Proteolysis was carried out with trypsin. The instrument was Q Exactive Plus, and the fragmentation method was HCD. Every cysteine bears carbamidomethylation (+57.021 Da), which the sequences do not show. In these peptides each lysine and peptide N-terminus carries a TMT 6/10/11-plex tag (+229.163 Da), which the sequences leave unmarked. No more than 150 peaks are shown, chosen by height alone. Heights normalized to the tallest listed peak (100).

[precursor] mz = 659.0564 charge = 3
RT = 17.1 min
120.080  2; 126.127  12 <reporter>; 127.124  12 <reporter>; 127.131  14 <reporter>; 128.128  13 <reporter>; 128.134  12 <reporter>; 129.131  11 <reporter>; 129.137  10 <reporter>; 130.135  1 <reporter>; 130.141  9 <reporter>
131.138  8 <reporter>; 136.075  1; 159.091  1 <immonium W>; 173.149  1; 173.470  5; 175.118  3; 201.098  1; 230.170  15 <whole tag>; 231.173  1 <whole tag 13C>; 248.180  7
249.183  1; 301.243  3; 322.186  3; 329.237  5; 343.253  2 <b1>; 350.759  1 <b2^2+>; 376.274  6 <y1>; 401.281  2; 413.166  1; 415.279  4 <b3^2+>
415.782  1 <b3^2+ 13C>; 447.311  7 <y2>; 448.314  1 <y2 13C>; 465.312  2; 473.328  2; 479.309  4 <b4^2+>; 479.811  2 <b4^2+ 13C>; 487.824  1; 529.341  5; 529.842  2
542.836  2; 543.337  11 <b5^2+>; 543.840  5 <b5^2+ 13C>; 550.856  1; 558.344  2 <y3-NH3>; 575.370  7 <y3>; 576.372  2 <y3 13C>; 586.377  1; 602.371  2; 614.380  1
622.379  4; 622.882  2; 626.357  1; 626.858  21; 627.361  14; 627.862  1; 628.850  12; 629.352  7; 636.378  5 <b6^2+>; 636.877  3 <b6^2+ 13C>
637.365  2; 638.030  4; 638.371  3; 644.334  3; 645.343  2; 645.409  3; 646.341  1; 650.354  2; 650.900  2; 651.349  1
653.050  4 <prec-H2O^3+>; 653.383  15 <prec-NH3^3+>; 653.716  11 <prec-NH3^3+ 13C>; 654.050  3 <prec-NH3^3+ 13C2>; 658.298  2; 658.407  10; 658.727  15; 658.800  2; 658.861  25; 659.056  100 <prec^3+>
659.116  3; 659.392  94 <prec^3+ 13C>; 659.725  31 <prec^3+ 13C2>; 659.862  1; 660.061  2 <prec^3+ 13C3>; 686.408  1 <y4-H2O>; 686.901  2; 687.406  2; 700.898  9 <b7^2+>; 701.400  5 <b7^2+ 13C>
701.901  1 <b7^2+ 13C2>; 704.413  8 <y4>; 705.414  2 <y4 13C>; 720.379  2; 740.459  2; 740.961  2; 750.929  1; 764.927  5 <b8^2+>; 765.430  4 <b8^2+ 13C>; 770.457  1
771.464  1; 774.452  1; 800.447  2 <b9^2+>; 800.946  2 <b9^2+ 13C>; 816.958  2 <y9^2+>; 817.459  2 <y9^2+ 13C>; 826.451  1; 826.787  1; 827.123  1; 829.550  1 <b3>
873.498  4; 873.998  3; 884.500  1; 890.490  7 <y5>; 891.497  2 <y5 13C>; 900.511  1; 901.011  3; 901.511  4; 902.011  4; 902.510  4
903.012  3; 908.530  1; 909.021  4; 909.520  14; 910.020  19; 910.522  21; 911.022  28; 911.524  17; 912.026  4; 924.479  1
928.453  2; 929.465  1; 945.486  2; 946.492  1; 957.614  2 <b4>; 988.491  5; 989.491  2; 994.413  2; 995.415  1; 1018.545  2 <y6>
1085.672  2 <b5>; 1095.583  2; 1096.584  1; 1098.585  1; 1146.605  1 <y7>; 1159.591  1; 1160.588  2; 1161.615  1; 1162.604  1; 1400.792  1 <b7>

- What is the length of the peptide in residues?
  10 residues.

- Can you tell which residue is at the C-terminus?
  K, that is, lysine.

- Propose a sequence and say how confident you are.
  LKEQQWEQAK, near certain

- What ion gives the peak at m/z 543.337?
  The ion b5^2+ gives the peak at m/z 543.337; it corresponds to the first 5 residues (LKEQQ), charge 2+.